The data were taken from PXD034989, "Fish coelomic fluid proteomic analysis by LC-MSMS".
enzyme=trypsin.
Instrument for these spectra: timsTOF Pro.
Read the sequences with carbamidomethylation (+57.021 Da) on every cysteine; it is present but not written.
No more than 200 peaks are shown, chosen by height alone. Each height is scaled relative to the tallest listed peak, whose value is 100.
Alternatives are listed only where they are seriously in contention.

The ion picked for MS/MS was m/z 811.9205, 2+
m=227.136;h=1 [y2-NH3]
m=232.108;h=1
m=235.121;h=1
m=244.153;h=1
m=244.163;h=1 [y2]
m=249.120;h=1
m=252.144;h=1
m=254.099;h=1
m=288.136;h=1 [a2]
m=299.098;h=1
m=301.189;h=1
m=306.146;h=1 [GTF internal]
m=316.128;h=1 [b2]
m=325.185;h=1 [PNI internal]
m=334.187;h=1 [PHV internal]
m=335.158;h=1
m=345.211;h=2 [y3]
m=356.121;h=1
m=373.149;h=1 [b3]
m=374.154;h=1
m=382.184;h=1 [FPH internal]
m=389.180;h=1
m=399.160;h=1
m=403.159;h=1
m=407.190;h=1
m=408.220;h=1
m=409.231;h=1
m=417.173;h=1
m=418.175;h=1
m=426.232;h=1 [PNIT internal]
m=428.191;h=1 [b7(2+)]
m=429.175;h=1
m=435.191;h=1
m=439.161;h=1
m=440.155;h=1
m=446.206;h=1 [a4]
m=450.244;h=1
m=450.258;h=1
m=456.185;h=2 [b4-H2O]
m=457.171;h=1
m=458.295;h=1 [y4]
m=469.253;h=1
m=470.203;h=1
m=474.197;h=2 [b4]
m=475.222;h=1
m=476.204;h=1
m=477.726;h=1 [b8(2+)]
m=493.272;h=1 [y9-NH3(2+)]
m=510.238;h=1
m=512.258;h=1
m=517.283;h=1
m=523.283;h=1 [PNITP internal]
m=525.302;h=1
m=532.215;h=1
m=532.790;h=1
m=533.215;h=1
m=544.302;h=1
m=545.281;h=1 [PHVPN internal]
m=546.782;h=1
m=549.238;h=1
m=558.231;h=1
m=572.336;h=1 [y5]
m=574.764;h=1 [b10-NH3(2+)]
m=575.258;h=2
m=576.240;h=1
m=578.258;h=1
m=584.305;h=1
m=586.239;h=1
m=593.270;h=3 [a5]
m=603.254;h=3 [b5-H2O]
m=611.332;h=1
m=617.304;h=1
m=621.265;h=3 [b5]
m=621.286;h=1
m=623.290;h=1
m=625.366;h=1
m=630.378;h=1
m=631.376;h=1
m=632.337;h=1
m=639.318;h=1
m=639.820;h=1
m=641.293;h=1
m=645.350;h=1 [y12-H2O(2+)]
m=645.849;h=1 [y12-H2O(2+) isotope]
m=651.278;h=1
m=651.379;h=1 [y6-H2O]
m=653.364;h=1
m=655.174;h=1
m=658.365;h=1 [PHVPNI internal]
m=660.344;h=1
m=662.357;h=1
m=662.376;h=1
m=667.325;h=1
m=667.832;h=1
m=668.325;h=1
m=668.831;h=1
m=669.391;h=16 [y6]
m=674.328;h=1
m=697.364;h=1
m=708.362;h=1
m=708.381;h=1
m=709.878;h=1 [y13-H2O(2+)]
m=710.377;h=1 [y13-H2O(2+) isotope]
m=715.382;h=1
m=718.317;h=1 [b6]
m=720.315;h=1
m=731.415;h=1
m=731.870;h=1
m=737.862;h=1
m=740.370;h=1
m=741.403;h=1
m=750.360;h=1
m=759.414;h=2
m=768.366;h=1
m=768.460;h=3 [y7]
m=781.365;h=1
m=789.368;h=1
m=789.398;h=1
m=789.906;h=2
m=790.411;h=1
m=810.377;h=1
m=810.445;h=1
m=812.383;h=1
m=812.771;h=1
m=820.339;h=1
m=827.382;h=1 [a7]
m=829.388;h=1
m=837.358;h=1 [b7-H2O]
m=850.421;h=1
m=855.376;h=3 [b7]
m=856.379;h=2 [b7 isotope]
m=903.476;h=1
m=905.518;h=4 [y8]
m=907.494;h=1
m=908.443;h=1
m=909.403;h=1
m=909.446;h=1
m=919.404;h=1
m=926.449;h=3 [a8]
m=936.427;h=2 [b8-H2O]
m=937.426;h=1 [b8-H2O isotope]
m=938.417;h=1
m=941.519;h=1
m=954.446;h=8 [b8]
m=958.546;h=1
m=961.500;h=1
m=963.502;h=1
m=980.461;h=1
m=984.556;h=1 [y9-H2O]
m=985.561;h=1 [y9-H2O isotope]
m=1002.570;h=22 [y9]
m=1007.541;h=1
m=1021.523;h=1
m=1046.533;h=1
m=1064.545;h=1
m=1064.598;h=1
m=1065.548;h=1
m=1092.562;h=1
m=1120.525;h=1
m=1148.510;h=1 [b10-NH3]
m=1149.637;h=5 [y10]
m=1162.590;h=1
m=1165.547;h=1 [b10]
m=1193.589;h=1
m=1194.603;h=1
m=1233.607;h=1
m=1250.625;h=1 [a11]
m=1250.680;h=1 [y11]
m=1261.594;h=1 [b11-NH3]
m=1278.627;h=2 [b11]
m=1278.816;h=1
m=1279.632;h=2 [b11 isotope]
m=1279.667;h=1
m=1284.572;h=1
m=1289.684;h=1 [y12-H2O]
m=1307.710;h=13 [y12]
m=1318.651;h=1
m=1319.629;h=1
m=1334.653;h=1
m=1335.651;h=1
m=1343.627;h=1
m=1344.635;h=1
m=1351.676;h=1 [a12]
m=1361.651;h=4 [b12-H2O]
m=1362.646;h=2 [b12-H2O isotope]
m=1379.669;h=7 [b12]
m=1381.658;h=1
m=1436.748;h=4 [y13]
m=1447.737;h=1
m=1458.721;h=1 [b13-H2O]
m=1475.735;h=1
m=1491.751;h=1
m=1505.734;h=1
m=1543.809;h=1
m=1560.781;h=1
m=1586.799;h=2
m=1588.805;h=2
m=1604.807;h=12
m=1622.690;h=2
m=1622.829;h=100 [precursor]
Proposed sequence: WEGTFPHVPNITPK
Est. probability: 99%
Formula: C77H111N19O20
Monoisotopic mass: 1621.8253 Da
Precursor error: +0.7 ppm
Matched intensity: 78%
Bond coverage: 12 of 13
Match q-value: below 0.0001
Order taken from the database: P13-K14